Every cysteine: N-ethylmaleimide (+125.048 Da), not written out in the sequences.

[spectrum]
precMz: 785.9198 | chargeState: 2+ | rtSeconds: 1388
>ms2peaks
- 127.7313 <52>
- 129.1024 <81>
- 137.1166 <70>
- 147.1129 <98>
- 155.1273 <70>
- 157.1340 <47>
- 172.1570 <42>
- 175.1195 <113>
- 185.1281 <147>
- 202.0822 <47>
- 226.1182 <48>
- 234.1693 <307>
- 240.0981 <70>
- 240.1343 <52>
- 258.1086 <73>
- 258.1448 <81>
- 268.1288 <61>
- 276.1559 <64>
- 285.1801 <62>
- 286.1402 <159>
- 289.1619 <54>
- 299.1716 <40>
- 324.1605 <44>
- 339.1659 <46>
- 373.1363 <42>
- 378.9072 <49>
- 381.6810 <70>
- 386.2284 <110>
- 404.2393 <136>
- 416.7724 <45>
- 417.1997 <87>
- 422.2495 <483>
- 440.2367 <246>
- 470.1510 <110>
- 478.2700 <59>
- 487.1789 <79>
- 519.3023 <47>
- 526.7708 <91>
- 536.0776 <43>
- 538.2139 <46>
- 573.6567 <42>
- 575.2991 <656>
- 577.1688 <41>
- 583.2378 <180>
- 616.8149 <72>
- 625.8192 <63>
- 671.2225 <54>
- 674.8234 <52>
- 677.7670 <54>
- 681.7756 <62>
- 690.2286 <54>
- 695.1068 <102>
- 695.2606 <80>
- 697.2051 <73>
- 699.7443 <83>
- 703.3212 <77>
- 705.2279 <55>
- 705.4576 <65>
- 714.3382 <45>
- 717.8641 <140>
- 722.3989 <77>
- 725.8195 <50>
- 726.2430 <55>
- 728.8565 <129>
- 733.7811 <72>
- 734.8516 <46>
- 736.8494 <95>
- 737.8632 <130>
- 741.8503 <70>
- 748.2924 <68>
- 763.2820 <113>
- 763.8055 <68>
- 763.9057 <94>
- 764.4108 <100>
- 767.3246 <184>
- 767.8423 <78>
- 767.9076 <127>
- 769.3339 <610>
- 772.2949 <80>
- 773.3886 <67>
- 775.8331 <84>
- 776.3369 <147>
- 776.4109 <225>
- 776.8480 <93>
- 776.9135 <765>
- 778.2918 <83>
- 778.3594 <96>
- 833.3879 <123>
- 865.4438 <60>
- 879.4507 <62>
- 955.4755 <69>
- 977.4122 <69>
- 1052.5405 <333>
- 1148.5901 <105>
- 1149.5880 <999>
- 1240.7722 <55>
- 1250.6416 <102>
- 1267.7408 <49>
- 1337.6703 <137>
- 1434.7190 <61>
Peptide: K[Label:13C(6)15N(2)]PSTPPPSSNINASR[Label:13C(6)15N(4)] (99%)
Intensity explained: 41% | Cleavages seen: 7 of 14 | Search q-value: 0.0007 | From protein: Rho GTPase-activating protein 68F (RhoGAP68F, Q9VTU3) | Position in protein: 248-262 | Taxon: Drosophila melanogaster | Precursor neutral mass: 1569.825 Da
Ion assignments: 185.1281 y1; 955.4755 y9; 1052.5405 y10; 526.7708 y10 2+; 1149.5880 y11; 575.2991 y11 2+; 1250.6416 y12; 625.8192 y12 2+; 1337.6703 y13; 1434.7190 y14; 717.8641 y14 2+; 234.1693 b2; 422.2495 b4; 519.3023 b5; 616.8149 y12-H2O 2+; 404.2393 b4-H2O; 776.9135 precursor-H2O 2+; 268.1288 int(PST-H2O); 286.1402 int(PST); 299.1716 int(INA)

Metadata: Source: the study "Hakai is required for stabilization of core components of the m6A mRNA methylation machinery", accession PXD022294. This one is from Drosophila melanogaster. Sample details: strain: S2R+; material: cells; silac mix: Hakai knockdown (heavy) vs lacZ control knockdown (light), forward. Digestion was done with trypsin. Data were collected with HCD fragmentation on Q Exactive Plus.